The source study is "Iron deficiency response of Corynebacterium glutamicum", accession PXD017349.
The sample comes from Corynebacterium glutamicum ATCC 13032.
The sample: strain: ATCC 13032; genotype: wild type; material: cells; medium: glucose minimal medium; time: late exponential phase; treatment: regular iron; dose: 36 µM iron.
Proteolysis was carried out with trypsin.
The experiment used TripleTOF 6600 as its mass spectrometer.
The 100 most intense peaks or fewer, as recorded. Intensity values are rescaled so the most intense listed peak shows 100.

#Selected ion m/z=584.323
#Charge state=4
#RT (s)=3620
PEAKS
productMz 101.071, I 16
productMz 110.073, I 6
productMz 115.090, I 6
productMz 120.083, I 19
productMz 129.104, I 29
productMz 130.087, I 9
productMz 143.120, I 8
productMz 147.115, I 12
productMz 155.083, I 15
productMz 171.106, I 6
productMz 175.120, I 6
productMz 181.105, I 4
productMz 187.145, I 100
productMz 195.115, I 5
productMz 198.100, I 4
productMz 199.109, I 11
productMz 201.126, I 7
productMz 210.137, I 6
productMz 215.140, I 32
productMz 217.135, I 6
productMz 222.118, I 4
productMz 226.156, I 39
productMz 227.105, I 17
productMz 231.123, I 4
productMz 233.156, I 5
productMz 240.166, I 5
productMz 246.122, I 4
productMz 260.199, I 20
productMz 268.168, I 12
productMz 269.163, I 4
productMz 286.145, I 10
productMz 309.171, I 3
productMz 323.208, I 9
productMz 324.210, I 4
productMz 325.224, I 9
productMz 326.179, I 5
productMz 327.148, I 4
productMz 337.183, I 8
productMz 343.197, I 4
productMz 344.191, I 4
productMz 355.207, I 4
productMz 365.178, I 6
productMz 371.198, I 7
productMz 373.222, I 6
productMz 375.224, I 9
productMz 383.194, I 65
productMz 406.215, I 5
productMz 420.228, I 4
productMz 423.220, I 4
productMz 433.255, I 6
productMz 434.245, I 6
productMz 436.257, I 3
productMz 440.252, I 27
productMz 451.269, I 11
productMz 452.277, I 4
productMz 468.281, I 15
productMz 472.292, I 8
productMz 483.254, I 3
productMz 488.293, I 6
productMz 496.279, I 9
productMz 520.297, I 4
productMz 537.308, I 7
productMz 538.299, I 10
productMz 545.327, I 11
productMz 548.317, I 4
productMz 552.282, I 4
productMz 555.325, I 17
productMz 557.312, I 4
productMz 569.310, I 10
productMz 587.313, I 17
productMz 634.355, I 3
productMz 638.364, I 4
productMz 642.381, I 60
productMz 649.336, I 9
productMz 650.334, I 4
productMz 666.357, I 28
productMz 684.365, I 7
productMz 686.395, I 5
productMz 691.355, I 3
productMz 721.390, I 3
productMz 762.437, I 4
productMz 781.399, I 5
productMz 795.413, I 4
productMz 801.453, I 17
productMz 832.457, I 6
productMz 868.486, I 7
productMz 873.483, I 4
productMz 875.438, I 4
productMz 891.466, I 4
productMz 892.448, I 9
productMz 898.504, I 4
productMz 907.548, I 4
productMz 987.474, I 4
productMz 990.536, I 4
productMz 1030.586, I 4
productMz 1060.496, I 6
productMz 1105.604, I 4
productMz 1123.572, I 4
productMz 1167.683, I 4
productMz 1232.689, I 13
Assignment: TLFPKVDPPKQSQPEPGLDIK
Posterior probability: 90%
Close rivals: none close
Modified residues: none
Chemical formula: C107H172N26O32
Calculated mass: 2333.2631 Da
Backbone bonds with an ion: 9 of 20
Protein match: Dehydrogenases with different specificities (Related to short-chain alcohol dehydrogenases) (Cgl2134, Q8NNQ4)
Residues: 7-27
Protein's organism: Corynebacterium glutamicum
Neutral mass: 2333.263 Da
Residues the ladder does not order: T1-L2, F3-D7, P9-Q13, P14-E15, G17-L18
Assignments: 101.071 immonium Q, 120.083 immonium F, 129.104 y(1)-H2O, 130.087 y(1)-NH3, 147.115 y(1), 187.145 a(2), 215.140 b(2), 260.199 y(2), 268.168 PGL internal, 323.208 PPK internal, 324.210 PPK internal isotope, 325.224 PKV internal, 343.197 KVD internal, 344.191 b(3)-H2O, 373.222 FPK internal, 375.224 y(3), 383.194 PGLD internal, 440.252 PKVD internal, 451.269 PPKQ internal, 472.292 FPKV internal, 496.279 PGLDI internal, 537.308 PKVDP internal, 538.299 PPKQS internal, 545.327 y(5), 569.310 PKQSQ internal, 634.355 PKVDPP internal, 642.381 y(6), 666.357 PPKQSQ internal, 801.453 b(7), 868.486 y(8), 898.504 b(8)